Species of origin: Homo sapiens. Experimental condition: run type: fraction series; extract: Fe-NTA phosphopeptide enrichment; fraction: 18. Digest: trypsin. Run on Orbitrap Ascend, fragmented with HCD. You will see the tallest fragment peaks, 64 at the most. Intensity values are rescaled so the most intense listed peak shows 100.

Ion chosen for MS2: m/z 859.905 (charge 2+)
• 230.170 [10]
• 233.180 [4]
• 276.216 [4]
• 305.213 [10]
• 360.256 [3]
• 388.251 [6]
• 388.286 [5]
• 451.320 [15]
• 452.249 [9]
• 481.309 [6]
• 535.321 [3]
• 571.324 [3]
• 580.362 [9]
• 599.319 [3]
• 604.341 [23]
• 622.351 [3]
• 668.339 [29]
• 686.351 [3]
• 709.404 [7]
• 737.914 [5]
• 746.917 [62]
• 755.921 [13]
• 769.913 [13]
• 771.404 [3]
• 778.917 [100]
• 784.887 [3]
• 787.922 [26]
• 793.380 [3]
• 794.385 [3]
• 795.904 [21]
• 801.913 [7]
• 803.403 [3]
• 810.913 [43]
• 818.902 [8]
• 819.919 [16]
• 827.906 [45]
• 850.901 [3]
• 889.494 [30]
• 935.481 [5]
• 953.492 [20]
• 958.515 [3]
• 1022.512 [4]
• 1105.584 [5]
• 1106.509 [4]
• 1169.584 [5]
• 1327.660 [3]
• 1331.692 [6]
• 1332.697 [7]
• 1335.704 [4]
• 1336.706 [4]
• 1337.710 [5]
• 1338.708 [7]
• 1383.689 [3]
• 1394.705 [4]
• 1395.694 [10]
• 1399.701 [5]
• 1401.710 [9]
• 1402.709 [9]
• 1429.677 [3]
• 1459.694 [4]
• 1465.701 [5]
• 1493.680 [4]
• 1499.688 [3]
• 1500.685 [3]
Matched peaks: 451.320 = y1 +K[TMTpro] | 580.362 = y2 +E | 709.404 = y3 +E | 953.492 = y5 +PM[Oxidation] | 452.249 = b1 +[TMTpro]-M[Oxidation] | 599.319 = b2 +F | 889.494 = y5-CH4SO | 935.481 = y5-H2O | 1022.512 = y6-H3PO4 | 1169.584 = y7-H3PO4 | 535.321 = b2-CH4SO | 668.339 = b3-H3PO4 | 571.324 = a2 | 810.913 = precursor-H3PO4(2+) | 827.906 = precursor-CH4SO(2+) | 850.901 = precursor-H2O(2+) | 305.213 = whole tag
Suggested sequence: [TMTpro]-M[Oxidation]FS[Phospho]PM[Oxidation]EEK[TMTpro]
Match confidence: 0.99
Mods: a TMTpro tag on the N-terminus, oxidation on M1, phosphorylation on S3, oxidation on M5 and a TMTpro tag on K8 | Calculated mass: 1717.7953 Da | Matched intensity: 34% | Cleavages seen: 6 of 7 | Taxon: Homo sapiens | Order taken from the database: P4-M5